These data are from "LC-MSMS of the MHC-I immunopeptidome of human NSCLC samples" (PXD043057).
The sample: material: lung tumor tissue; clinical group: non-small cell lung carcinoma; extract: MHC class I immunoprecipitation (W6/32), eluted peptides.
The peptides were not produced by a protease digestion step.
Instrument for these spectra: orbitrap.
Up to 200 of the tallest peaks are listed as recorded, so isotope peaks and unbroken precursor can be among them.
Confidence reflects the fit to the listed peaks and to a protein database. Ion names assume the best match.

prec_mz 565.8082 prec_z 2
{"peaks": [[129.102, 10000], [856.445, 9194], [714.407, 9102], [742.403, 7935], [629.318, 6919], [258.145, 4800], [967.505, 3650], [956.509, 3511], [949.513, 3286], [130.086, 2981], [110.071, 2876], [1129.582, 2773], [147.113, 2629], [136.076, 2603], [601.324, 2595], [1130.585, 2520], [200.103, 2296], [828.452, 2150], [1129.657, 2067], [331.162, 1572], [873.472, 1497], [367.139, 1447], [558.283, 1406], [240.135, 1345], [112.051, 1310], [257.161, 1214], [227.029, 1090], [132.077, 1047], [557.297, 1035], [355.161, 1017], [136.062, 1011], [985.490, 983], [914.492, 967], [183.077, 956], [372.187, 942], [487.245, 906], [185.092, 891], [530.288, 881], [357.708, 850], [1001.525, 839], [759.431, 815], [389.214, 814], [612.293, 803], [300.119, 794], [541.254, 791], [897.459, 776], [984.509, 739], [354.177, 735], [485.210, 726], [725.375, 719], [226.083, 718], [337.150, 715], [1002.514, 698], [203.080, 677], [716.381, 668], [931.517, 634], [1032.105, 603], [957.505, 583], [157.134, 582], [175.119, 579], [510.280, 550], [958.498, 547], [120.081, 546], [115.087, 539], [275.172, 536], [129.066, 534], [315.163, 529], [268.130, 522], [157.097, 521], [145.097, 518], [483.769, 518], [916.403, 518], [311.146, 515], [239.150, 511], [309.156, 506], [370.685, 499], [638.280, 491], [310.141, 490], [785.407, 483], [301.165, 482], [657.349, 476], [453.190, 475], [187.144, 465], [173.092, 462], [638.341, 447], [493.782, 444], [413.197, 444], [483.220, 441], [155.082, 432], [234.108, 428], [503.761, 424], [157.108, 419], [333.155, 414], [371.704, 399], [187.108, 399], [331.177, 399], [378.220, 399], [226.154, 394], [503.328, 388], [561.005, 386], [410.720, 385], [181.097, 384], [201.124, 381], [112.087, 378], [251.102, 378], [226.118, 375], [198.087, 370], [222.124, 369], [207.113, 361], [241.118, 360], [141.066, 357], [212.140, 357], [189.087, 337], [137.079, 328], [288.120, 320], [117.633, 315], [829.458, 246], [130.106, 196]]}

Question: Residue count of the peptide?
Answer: Length: 10 residues.

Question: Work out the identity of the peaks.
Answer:
112.087	immonium R-NH3
129.102	y1-H2O
130.086	y1-NH3
130.106	y1-H2O isotope
147.113	y1
183.077	b2-NH3
200.103	b2
257.161	y2-H2O
258.145	y2-NH3
275.172	y2
315.163	b6²⁺
371.704	b7²⁺
372.187	y3-NH3
389.214	y3
487.245	b4
530.288	y9²⁺
541.254	b5-NH3
557.297	p-NH3²⁺
558.283	b5
601.324	a6
612.293	b6-NH3
629.318	b6
714.407	a7
725.375	b7-NH3
742.403	b7
828.452	a8
829.458	a8 isotope
856.445	b8
914.492	y8-NH3
931.517	y8
956.509	a9
957.505	a9 isotope
984.509	b9

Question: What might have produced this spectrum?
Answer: AQMRAAINQK
Conf.: almost certain

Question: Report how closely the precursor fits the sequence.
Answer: Computed m/z 565.8086, giving -0.7 ppm error.